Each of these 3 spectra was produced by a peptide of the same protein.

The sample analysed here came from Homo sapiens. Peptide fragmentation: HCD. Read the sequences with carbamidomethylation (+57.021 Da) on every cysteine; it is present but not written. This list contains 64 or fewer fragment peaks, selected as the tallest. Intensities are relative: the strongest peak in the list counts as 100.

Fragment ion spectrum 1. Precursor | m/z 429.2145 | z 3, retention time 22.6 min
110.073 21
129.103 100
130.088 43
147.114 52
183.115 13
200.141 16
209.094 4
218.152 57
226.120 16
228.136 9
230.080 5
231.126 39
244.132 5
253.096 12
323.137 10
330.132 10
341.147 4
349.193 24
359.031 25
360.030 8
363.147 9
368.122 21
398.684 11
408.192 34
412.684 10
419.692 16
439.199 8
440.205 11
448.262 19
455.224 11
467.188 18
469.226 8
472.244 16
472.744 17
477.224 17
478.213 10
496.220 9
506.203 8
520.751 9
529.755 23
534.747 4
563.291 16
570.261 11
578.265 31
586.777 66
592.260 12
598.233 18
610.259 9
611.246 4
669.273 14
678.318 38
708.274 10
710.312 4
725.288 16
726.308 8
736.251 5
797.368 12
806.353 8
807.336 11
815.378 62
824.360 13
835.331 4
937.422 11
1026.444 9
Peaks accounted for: imm. H at 110.073, y1-18 at 129.103, y1-17 at 130.088, y1 at 147.114, a2 at 200.141, y2 at 218.152, b2 at 228.136, int(ND) at 230.080, int(DK) at 244.132, int(HD) at 253.096, int(DDV) at 330.132, y3 at 349.193, int(HDD) at 368.122, y7^2+ at 408.192, b7^2+ at 419.692, y4 at 448.262, b8^2+ at 469.226, y8^2+ at 472.244, y8^2+ M+1 at 472.744, int(DKHD) at 496.220, y9-18^2+ at 520.751, y9^2+ at 529.755, b9^2+ at 534.747, y5 at 563.291, b10^2+ at 570.261, y10-17^2+ at 578.265, y10^2+ at 586.777, y6 at 678.318, y7-18 at 797.368, y7 at 815.378
Top hit: INDKHDDVMAK
Match confidence: 99%

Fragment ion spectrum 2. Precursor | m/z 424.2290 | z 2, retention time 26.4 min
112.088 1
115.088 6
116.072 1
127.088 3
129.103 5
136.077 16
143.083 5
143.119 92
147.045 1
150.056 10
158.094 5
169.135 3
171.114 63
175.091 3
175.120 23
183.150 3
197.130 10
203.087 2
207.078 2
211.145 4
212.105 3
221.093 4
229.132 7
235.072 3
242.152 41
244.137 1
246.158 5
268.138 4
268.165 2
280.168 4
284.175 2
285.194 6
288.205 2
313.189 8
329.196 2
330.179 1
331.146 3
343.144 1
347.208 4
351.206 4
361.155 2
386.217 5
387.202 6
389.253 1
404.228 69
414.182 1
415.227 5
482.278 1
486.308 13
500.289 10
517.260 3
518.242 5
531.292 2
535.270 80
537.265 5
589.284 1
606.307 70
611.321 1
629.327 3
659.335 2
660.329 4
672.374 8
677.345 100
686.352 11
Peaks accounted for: imm. R-17 at 112.088, int(AA-28) at 115.088, int(AA) at 143.083, a2 at 143.119, y1-17 at 158.094, b2 at 171.114, int(AM-28) at 175.091, y1 at 175.120, int(AM) at 203.087, y2-17 at 229.132, b3 at 242.152, y2 at 246.158, y5^2+ at 268.138, a4 at 285.194, b4 at 313.189, y3-18 at 329.196, y3-17 at 330.179, int(AAMG) at 331.146, y3 at 347.208, int(AMGT) at 361.155, y4-18 at 386.217, y4-17 at 387.202, y4 at 404.228, precursor-18^2+ at 415.227, y5-18 at 517.260, y5-17 at 518.242, y5 at 535.270, y6-17 at 589.284, y6 at 606.307, y7-18 at 659.335, y7 at 677.345
Top hit: GLAAMGTAR
Match confidence: 99%

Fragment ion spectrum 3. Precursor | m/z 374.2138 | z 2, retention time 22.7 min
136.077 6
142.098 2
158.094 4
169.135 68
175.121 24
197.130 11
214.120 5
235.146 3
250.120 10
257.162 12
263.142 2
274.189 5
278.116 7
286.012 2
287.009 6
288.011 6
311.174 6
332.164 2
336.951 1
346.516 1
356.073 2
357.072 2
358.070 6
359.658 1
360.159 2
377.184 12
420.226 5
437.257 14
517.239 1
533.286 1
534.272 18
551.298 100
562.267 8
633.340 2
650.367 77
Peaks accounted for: imm. Y at 136.077, y1-17 at 158.094, a2 at 169.135, y1 at 175.121, b2 at 197.130, int(VN) at 214.120, int(YV-28) at 235.146, int(NY-28) at 250.120, y2-17 at 257.162, int(YV) at 263.142, y2 at 274.189, int(NY) at 278.116, b3 at 311.174, int(VNY) at 377.184, y3-17 at 420.226, y3 at 437.257, y4-18 at 533.286, y4-17 at 534.272, y4 at 551.298, y5-17 at 633.340, y5 at 650.367
Top hit: PVNYVR
Match confidence: 99%

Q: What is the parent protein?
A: 26S proteasome non-ATPase regulatory subunit 1 (PSMD1, Q99460).

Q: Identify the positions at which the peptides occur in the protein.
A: GLAAMGTAR (482-490), PVNYVR (679-684), INDKHDDVMAK (717-727).

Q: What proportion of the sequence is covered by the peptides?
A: Together they cover 26 out of 953 residues (3%).